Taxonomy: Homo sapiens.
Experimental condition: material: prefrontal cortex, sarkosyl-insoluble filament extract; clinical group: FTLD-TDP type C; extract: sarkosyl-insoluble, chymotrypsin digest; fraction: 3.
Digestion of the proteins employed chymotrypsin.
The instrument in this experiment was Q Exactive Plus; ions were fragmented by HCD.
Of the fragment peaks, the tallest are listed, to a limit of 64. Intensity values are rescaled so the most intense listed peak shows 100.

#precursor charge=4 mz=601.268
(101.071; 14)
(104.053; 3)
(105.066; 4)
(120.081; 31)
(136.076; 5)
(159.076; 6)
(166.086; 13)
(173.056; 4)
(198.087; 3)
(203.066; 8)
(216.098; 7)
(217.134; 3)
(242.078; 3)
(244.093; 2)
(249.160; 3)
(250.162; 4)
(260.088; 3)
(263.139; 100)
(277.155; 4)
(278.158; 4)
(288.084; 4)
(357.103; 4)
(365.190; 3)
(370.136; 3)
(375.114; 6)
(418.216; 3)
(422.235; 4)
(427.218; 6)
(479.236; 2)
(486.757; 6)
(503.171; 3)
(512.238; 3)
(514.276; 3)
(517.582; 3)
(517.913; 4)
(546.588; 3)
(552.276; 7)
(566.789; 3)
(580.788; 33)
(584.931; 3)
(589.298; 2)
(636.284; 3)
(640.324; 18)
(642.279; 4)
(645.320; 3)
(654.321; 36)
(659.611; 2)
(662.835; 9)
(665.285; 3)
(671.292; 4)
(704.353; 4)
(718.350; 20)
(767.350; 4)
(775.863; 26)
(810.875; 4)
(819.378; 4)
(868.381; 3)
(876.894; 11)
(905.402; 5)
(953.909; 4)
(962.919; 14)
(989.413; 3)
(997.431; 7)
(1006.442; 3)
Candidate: RRC[+57.0215]KLEEMGFQDSDGDSQPF (secure)
Formula: C99H152N30O36S2
Calculated mass: 2401.0427 Da
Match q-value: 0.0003
Source protein: Septin-8 (SEPTIN8, Q92599)
Protein positions: 301-320
Organism: Homo sapiens
Peak identities:
  101.071 Q immonium
  104.053 M immonium
  120.081 F immonium
  166.086 y1
  173.056 DG internal
  198.087 SQ-H2O internal
  203.066 DS internal
  216.098 SQ internal
  242.078 SDG-H2O internal
  244.093 QD internal
  260.088 SDG internal
  263.139 y2
  288.084 DGD internal
  375.114 DSDG internal
  422.235 b6(2+)
  479.236 b11(3+)
  486.757 b7(2+)
  517.582 b12(3+)
  517.913 b12(3+)+i
  546.588 b13(3+)
  552.276 b8(2+)
  580.788 b9(2+)
  584.931 b14(3+)
  642.279 b16(3+)
  645.320 b10-H2O(2+)
  654.321 b10(2+)
  671.292 b17(3+)
  718.350 b11(2+)
  767.350 b12-NH3(2+)
  775.863 b12(2+)
  819.378 b13(2+)
  868.381 b14-NH3(2+)
  876.894 b14(2+)
  905.402 b15(2+)
  953.909 b16-H2O(2+)
  962.919 b16(2+)
  997.431 b17-H2O(2+)
  1006.442 b17(2+)